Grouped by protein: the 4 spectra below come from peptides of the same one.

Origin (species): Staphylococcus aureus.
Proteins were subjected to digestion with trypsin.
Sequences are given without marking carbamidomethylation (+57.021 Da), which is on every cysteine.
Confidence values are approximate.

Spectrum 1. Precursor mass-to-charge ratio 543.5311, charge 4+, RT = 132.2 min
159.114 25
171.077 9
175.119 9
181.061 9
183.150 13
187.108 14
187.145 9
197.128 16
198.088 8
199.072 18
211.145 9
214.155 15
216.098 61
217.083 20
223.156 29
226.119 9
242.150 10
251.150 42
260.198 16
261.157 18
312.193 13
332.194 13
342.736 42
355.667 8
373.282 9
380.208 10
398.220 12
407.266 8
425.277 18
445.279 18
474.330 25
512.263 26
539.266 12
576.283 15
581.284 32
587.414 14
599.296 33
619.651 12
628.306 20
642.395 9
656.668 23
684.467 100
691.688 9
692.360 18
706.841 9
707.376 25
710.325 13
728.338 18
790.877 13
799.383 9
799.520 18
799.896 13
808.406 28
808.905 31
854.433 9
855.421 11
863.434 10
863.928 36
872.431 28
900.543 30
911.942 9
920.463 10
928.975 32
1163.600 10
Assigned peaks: 261.16: y2 +NK, 332.19: y3 +A, 445.28: y4 +I, 1163.60: y9, 707.38: y11++ +HL, 808.41: y13++ +SD, 872.43: y14++ +Q, 928.98: y15++ +I, 619.65: y15+++, 187.11: b2 +VS, 863.93: b14++, 576.28: b14+++, 920.46: b15++ +I, 799.90: y13-NH3++, 863.43: y14-H2O++, 911.94: b15-NH3++, 159.11: a2, 398.22: int HLF, 808.91: y13++ isotope
Assignment: VSQIQSDHLFYRHDIANK
Assignment confidence: 99%

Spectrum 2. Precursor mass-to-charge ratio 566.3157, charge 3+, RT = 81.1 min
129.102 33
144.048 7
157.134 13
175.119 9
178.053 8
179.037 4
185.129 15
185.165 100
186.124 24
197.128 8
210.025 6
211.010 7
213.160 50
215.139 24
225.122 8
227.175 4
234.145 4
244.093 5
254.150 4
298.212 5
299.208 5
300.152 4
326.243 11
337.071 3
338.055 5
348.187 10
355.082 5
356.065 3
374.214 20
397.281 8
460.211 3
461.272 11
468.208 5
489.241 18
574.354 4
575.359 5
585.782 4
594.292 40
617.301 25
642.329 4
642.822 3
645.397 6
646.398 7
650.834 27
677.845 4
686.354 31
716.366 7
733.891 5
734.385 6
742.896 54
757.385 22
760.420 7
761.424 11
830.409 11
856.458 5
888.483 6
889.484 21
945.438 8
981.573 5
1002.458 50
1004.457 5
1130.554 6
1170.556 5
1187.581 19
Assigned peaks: 175.12: y1 +R, 374.21: y3 +AQ, 489.24: y4 +D, 617.30: y5 +Q, 716.37: y6 +V, 830.41: y7 +N, 945.44: y8 +D, 1002.46: y9 +G, 1130.55: y10 +K, 1187.58: y11 +G, 594.29: y11++, 650.83: y12++ +I, 686.35: y13++ +A, 742.90: y14++ +L, 213.16: b2 +VI, 326.24: b3 +L, 397.28: b4 +A, 981.57: b10, 300.15: y5-H2O++, 1170.56: y11-NH3, 585.78: y11-NH3++, 677.85: y13-NH3++, 733.89: y14-H2O++, 734.39: y14-NH3++, 185.17: a2, 157.13: int LA-CO, 185.13: int LA, 186.12: int GK, 227.18: int IL, 244.09: int QD, 298.21: int ILA, 299.21: int IGK
Assignment: VILAIGKGDNVQDAQR
Assignment confidence: 99%
Another precursor seems to contribute: ELGADAIINSK, charge 2, m/z 565.81; its peaks: 234.15: y2, 348.19: y3, 461.27: y4, 574.35: y5, 645.40: y6, 760.42: y7, 888.48: y9

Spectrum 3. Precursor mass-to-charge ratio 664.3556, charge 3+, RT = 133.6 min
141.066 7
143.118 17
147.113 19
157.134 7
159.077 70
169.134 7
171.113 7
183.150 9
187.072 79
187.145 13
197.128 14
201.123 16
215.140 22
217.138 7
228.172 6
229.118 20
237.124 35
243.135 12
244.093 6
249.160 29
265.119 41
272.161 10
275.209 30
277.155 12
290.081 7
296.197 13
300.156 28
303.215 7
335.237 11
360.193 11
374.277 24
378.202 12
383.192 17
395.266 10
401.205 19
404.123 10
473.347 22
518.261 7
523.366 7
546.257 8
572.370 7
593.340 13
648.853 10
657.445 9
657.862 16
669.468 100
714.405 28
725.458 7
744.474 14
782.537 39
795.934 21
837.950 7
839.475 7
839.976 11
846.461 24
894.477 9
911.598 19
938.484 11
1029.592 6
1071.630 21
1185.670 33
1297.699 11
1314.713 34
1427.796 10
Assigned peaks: 147.11: y1 +K, 275.21: y2 +K, 374.28: y3 +V, 473.35: y4 +V, 669.47: y6 +PV, 335.24: y6++, 911.60: y8 +EL, 1071.63: y9 +C, 1185.67: y10 +N, 593.34: y10++, 1314.71: y11 +E, 657.86: y11++, 1427.80: y12 +I, 714.41: y12++, 795.93: y13++ +Y, 846.46: y14++ +T, 187.07: b2 +DA, 300.16: b3 +L, 401.21: b4 +T, 1297.70: y11-NH3, 648.85: y11-H2O++, 837.95: y14-NH3++, 383.19: b4-H2O, 546.26: b5-H2O, 159.08: a2, 272.16: a3, 169.13: int PV-CO, 187.15: int LT-CO, 197.13: int PV, 215.14: int LT, 228.17: int VK, 237.12: int TY-CO, 243.14: int IE, 244.09: int EN, 249.16: int YI-CO, 265.12: int TY, 277.16: int YI, 290.08: int CE, 296.20: int PVV, 360.19: int LTY-H2O, 378.20: int LTY, 395.27: int PVVV, 404.12: int ENC, 523.37: int PVVVK
Assignment: DALTYIENCELPVVVKK
Assignment confidence: 99%

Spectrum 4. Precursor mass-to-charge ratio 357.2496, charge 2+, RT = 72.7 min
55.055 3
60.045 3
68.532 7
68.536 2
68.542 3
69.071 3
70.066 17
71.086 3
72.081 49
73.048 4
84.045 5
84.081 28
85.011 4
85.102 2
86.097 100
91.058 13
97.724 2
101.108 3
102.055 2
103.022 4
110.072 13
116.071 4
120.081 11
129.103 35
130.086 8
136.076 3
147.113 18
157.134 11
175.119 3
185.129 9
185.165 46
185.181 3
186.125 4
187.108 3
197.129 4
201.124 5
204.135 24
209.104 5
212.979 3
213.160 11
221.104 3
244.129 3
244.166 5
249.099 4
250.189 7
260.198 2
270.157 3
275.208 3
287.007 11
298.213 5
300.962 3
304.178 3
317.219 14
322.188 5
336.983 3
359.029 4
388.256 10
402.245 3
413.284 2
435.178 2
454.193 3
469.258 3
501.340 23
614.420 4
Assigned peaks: 147.11: y1 +K, 204.14: y2 +G, 317.22: y3 +I, 388.26: y4 +A, 501.34: y5 +L, 614.42: y6 +I, 213.16: b2 +VI, 129.10: y1-H2O, 130.09: y1-NH3, 186.13: y2-H2O, 187.11: y2-NH3, 185.17: a2, 157.13: int LA-CO, 185.13: int LA, 298.21: int ILA, 72.08: Imm-V, 84.08: Imm-K-NH3, 86.10: Imm-L/I, 101.11: Imm-K
Assignment: VILAIGK
Assignment confidence: 99%

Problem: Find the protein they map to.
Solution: Phosphoribosylamine--glycine ligase (purD, P65895).

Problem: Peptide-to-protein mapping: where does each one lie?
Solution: DALTYIENCELPVVVKK (129-145), VILAIGK (372-378), VILAIGKGDNVQDAQR (372-387), VSQIQSDHLFYRHDIANK (393-410).

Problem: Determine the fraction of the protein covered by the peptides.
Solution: Of the 415 residues in the protein, the peptides cover 51, or 12%.